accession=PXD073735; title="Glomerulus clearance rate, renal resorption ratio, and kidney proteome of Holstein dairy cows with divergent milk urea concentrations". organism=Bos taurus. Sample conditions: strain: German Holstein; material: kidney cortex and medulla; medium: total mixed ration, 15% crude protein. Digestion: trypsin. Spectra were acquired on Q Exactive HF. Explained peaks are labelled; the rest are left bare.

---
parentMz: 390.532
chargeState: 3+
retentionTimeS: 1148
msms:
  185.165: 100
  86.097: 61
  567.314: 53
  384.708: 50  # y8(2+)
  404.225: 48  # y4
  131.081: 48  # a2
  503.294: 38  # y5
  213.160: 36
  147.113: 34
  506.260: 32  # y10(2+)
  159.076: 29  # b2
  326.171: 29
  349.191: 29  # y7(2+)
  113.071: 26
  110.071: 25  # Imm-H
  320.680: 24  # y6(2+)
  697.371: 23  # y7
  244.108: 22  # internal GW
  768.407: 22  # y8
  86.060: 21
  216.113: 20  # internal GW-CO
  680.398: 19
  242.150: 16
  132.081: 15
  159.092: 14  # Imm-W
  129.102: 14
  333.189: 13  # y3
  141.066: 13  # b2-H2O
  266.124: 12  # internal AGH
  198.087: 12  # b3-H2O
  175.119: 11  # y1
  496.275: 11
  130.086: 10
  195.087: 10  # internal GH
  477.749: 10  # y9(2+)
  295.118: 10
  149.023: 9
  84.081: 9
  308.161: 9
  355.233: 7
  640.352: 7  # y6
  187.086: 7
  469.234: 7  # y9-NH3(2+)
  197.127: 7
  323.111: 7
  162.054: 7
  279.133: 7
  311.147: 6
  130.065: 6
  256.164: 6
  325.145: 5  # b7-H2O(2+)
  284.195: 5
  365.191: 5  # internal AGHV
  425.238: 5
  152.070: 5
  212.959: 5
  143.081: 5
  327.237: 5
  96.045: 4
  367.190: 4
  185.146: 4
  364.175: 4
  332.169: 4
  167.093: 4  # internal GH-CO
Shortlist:
- GTGWAGHVAGTR	very high, 99%
Explained intensity: 47% | Bond coverage: 9 of 11 | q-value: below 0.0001 | Protein's organism: Bos taurus | Residues the ladder does not order: G1-T2, G10-T11